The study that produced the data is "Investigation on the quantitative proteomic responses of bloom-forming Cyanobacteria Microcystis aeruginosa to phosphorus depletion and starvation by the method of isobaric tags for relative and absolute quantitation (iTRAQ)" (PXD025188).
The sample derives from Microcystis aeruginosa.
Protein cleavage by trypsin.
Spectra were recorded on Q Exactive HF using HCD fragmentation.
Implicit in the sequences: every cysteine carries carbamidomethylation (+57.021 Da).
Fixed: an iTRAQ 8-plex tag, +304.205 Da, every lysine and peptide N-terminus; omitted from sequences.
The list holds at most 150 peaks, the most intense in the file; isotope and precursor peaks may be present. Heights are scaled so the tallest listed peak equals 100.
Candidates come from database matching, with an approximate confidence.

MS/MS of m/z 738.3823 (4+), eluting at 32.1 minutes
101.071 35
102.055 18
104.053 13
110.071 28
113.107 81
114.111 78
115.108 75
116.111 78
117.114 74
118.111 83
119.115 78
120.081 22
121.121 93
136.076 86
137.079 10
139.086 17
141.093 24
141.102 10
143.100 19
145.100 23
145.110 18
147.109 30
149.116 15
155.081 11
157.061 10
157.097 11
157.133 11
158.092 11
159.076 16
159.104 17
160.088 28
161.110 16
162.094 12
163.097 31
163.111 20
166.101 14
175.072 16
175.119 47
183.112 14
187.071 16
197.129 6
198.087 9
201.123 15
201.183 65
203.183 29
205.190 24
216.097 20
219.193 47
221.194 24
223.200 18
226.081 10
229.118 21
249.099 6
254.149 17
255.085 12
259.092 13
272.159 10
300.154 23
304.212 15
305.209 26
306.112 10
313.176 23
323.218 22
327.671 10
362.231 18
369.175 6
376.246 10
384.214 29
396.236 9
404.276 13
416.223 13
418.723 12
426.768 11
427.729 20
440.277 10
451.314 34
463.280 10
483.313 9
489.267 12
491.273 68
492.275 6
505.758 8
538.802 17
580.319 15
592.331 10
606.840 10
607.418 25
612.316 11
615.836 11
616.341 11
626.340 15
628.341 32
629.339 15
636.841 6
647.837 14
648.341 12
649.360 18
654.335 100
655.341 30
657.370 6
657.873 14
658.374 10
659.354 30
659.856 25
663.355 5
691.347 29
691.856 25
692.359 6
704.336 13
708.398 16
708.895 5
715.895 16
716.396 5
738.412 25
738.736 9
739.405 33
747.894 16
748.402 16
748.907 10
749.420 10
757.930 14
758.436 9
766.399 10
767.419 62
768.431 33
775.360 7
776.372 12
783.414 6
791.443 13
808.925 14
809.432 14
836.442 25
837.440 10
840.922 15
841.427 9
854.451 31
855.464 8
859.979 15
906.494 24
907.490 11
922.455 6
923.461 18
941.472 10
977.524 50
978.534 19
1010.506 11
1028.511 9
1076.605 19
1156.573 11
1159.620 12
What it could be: {"GEYLSSSQLDALSAMVADSNKR": "90%"}
Theoretical neutral mass: 2949.5327 Da; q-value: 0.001; Organism: Microcystis aeruginosa; Order not fixed by the main ion series: L9-A11, L12-N20
Ion assignments:
101.071	imm(Q)
102.055	imm(E)
104.053	imm(M)
113.107	reporter
114.111	reporter
115.108	reporter
116.111	reporter
117.114	reporter
118.111	reporter
119.115	reporter
121.121	reporter
136.076	imm(Y)
137.079	imm(Y) isotope
158.092	y1-NH3+
175.119	y1+
254.149	int. ALS-H2O
272.159	int. ALS
300.154	int. LDA
304.212	y2++
305.209	whole tag
362.231	b1+
396.236	y4-NH3++
463.280	a2+
489.267	y6-NH3++
491.273	b2+
492.275	b2+ isotope
538.802	y7-NH3++
607.418	y2+
626.340	a3+
654.335	b3+
655.341	b3+ isotope
748.402	y11++
748.907	y11++ isotope
749.420	b4-H2O+
766.399	y19+++
767.419	b4+
836.442	b5-H2O+
837.440	b5-H2O+ isotope
854.451	b5+
906.494	y5-NH3+
907.490	y5-NH3+ isotope
923.461	b6-H2O+
941.472	b6+
977.524	y6-NH3+
978.534	y6-NH3+ isotope
1010.506	b7-H2O+
1028.511	b7+
1076.605	y7-NH3+
1156.573	b8+